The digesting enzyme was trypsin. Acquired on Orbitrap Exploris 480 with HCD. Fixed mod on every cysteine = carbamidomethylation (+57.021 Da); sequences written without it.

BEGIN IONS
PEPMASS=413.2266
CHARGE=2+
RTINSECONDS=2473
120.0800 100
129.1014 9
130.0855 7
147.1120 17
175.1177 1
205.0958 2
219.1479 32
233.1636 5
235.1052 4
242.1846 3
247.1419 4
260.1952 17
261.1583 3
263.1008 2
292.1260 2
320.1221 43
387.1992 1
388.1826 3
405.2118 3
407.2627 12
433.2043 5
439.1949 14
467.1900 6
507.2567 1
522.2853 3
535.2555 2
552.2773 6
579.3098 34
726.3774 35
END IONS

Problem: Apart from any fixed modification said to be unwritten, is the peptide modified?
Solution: No modification to report.

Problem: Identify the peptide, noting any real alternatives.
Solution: VFGDFLK
Estimated probability: 99%

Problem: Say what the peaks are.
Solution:
  147.11 y1
  260.20 y2
  407.26 y3
  522.29 y4
  579.31 y5
  726.38 y6
  247.14 b2
  129.10 y1-H2O
  130.09 y1-NH3
  242.18 y2-H2O
  219.15 a2
  205.10 int FG
  233.16 int FL-CO
  235.11 int DF-CO
  261.16 int FL
  263.10 int DF
  320.12 int FGD
  433.20 int GDFL
  467.19 int FGDF
  120.08 Imm-F

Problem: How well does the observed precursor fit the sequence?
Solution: The calculated m/z comes out at 413.2289, for an error of -5.6 ppm.

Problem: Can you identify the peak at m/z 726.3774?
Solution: The peak at m/z 726.3774 belongs to y6, i.e. the last 6 residues (FGDFLK), charge 1+.